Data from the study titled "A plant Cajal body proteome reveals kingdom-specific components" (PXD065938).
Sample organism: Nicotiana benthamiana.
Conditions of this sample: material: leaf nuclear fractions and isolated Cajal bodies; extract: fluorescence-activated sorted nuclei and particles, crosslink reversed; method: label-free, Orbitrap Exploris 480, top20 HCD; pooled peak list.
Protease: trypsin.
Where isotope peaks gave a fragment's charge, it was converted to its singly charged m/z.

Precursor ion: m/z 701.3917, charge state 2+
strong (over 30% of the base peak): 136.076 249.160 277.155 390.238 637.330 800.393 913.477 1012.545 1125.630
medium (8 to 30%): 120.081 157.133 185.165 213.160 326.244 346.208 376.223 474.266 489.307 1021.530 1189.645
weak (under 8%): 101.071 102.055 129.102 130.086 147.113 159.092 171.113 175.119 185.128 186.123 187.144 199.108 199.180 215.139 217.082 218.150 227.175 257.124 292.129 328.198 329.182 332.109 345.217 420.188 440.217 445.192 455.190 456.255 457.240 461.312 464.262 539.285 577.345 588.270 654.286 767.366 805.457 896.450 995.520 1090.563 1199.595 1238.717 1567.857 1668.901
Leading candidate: YLIVLYYQQAK
ID confidence: 99%
Monoisotopic mass: 1400.7704 Da
From protein: Splicing factor 3B subunit 6-like protein (LOC104217821, A0A1U7VNC5)
Location: 86-96
Measured neutral mass: 1400.769 Da
What each peak is:
m/z 101.071: Imm-Q
m/z 129.102: y1-H2O
m/z 130.086: y1-NH3
m/z 136.076: Imm-Y
m/z 147.113: y1
m/z 185.165: internal-IV-CO
m/z 199.180: internal-LI-CO
m/z 213.160: internal-IV
m/z 218.150: y2
m/z 227.175: internal-LI
m/z 249.160: a2
m/z 257.124: internal-QQ
m/z 277.155: b2
m/z 292.129: internal-YQ
m/z 326.244: internal-LIV
m/z 328.198: y3-H2O
m/z 329.182: y3-NH3
m/z 346.208: y3
m/z 376.223: internal-VLY
m/z 390.238: b3
m/z 420.188: internal-YQQ
m/z 440.217: internal-LYY
m/z 455.190: internal-YYQ
m/z 456.255: y4-H2O
m/z 457.240: y7 2+
m/z 461.312: a4
m/z 474.266: y4
m/z 489.307: b4
m/z 539.285: internal-VLYY
m/z 637.330: y5
m/z 800.393: y6
m/z 896.450: y7-NH3
m/z 913.477: y7
m/z 995.520: y8-NH3
m/z 1012.545: y8
m/z 1125.630: y9
m/z 1238.717: y10